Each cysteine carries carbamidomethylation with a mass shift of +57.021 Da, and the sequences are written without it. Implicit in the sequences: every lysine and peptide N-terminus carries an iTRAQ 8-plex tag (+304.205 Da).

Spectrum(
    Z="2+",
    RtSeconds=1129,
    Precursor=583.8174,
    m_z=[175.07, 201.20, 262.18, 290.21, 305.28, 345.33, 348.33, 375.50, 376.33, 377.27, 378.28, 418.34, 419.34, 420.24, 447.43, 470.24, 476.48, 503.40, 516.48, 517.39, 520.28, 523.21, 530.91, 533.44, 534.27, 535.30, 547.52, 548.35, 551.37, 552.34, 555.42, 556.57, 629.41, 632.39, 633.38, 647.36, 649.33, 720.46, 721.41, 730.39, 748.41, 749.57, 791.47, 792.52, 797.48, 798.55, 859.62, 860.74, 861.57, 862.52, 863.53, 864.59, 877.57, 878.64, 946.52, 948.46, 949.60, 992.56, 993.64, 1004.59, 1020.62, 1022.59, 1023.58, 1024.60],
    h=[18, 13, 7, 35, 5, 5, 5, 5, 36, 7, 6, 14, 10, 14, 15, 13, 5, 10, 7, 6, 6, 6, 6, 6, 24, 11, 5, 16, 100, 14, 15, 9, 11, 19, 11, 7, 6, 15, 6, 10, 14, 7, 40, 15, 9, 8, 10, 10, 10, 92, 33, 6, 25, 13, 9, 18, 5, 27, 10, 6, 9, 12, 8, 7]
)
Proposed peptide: AASLTEDR - near certain
Mods: only the fixed ones
Elemental formula: C41[13C]7H83N14[15N]O18
Calculated monoisotopic mass: 1165.6246 Da
Explained intensity: 40%
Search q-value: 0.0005
Neutral mass: 1165.620 Da
Stretches of unproven order: none
Labelled peaks: 175.07 y(1), 290.21 y(2), 348.33 a(1), 376.33 b(1), 377.27 b(1) isotope, 447.43 b(2), 516.48 b(3)-18, 520.28 y(4), 534.27 b(3), 535.30 b(3) isotope, 629.41 b(4)-18, 633.38 y(5), 647.36 b(4), 720.46 y(6), 721.41 y(6) isotope, 748.41 b(5), 749.57 b(5) isotope, 791.47 y(7), 792.52 y(7) isotope, 859.62 b(6)-18, 877.57 b(6), 878.64 b(6) isotope, 992.56 b(7), 993.64 b(7) isotope

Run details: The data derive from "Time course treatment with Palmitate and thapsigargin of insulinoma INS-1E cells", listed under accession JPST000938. Species sampled: Rattus rattus. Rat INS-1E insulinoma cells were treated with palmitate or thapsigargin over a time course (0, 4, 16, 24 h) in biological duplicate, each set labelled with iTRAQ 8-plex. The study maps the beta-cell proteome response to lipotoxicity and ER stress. Conditions of this sample: material: INS-1E insulinoma cells; strain: INS-1E. The digesting enzyme was trypsin. Acquisition details: instrument LTQ Orbitrap Velos, fragmentation CID. MS2 resolution: low (0.5 m/z tolerance).